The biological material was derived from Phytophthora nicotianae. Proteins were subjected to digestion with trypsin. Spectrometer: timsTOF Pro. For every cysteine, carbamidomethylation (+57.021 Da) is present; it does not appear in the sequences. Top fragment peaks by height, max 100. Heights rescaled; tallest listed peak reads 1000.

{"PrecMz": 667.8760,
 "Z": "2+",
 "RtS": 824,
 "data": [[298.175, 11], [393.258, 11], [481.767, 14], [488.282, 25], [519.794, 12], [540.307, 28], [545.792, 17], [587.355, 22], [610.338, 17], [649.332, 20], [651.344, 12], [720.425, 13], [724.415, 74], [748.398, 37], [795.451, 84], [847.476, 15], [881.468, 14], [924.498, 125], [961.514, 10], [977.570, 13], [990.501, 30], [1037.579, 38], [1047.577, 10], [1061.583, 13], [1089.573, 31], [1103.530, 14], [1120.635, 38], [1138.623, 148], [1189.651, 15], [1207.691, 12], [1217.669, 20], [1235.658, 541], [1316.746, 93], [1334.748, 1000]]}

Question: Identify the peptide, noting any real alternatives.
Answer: {"VPTLEAHVNQVK": 0.99}

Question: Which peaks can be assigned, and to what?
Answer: 1334.75: p, 1235.66: y11, 1138.62: y10, 924.50: y8, 795.45: y7, 724.42: y6, 1037.58: y9, 748.40: b7, 1089.57: b10, 540.31: b5, 488.28: y4, 587.36: y5, 1217.67: y11-H2O, 649.33: PTLEAH internal, 847.48: b8, 1061.58: a10, 298.18: b3, 961.51: b9

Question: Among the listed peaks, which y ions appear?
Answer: y4, y5, y6, y7, y8, y9, y10 and y11.

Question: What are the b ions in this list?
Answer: b3, b5, b7, b8, b9 and b10.

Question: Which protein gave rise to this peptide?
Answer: sphingomyelin phosphodiesterase (AM587_10005425, A0A0W8BV35), residues 301 to 312; number of other genes with the same peptide: 2.

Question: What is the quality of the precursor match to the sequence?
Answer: With a calculated m/z of 667.8750, the error comes to +1.5 ppm.